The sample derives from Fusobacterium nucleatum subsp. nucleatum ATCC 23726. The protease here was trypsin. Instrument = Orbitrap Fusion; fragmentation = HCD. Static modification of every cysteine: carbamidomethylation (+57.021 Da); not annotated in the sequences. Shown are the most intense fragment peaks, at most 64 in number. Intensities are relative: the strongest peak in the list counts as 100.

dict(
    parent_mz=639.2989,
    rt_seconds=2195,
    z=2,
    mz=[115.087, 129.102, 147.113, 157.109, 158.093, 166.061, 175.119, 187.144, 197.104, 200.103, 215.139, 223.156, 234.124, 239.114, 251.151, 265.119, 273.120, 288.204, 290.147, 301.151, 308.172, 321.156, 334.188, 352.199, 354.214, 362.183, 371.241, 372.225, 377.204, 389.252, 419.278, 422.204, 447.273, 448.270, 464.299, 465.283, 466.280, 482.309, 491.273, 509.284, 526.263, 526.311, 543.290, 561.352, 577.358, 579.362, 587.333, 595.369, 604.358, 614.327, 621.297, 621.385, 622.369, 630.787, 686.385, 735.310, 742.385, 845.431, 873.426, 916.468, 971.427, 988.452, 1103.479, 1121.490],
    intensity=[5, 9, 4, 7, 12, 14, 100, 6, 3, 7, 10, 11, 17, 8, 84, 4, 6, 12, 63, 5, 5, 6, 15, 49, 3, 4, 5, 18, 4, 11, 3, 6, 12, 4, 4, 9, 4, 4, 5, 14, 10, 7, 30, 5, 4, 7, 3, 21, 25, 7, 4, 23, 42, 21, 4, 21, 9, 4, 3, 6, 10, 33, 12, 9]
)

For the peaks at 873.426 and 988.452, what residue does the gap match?
It works out to 115.026, which fits aspartate (D) (residue mass 115.027).

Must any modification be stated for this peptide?
No, none to report.

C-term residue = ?
Arginine, R.

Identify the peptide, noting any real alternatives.
RGLTDAQMDDR (very strong)

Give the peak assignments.
175.119 (y_1), 290.147 (y_2), 988.452 (b_9), 543.290 (b_5), 735.310 (y_6), 630.787 (p-NH3²⁺), 158.093 (y_1-NH3), 1103.479 (b_10), 526.263 (b_5-NH3), 971.427 (b_9-NH3), 742.385 (b_7), 1121.490 (y_10), 614.327 (b_6), 157.109 (y_1-H2O), 273.120 (y_2-NH3), 845.431 (a_8), 197.104 (b_2-NH3), 873.426 (b_8)

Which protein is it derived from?
Acetate kinase (ackA, Q8RED7), residues 257 to 267.

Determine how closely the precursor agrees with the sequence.
m/z calculated: 639.2988. Resulting error: +0.2 ppm.

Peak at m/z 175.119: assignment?
The identity of the m/z 175.119 peak is y_1: the last residue (R), charge 1+.